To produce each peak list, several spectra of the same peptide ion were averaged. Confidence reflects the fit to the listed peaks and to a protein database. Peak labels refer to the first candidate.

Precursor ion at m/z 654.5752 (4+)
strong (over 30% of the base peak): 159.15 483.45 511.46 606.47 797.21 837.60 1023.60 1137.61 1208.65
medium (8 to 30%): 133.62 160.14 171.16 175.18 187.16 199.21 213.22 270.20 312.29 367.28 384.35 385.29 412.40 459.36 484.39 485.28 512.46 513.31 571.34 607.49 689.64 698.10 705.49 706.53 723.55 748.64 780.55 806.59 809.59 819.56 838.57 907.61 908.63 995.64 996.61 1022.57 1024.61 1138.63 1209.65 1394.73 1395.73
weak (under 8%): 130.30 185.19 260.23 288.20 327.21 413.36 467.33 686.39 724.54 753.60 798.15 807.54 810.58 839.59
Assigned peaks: y1 175.18, y2 312.29, y3 459.36, y4 606.47, y5 705.49, y6 806.59, y7 907.61, y8 1022.57, y9 1137.61, y10 1208.65, y11 1394.73, y11^2 698.10, y12^2 748.64, y13^2 797.21, b3^2 171.16, b4 412.40, b5 511.46, b7 723.55, b8 780.55, b9 837.60, b10 1023.60, b9-H2O 819.56, a4 384.35, a5 483.45, a9 809.59, a10 or y17-H2O^2 995.64, imm W 159.15, b4 iso1 413.36, y4 iso1 607.49, b7 iso1 724.54, y6 iso1 807.54, b9 iso1 838.57, y7 iso1 908.63, b10 iso1 1024.61, y9 iso1 1138.63, y10 iso1 1209.65, y11 iso1 1395.73
Potential peptides:
1) RALAVPDGGWPTWADDTTVFFHR (confidence 0.99)
PTMs: none; Monoisotopic mass: 2614.2717 Da; Intensity explained: 77%; Cleavages seen: 19 of 22; Order not shown by the fragments: R1-L3, P6-D7

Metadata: Species of origin: Zea mays. For these spectra the fragmentation method was HCD. Fragment masses are of low resolution, good to about 0.5 m/z.